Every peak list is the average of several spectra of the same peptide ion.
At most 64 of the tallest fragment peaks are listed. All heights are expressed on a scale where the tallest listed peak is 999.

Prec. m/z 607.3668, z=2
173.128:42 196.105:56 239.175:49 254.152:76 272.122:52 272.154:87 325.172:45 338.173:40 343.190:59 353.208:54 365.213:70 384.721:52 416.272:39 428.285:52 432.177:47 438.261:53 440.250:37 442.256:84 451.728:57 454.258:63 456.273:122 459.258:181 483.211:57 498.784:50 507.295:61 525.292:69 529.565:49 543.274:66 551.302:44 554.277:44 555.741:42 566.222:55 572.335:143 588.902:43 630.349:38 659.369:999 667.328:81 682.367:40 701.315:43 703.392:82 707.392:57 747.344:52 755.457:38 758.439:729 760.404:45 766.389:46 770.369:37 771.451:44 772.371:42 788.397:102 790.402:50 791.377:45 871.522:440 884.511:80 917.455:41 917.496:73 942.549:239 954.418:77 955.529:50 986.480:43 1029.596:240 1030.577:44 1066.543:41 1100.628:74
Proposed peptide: LASALVSLGINR
Posterior probability: 99%
Theoretical neutral mass: 1212.7190 Da; Order not shown by the fragments: G9-R12
Interpreted peaks:
b3-H2O	254.15
b3	272.15
b4-H2O	325.17
b4	343.19
a5	428.29
b5-H2O	438.26
b5	456.27
y4	459.26
y5	572.34
y6	659.37
b8	755.46
y7	758.44
y8	871.52
y9	942.55
y10	1029.60
y11	1100.63

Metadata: The sample comes from Zea mays. Fragmentation: CID.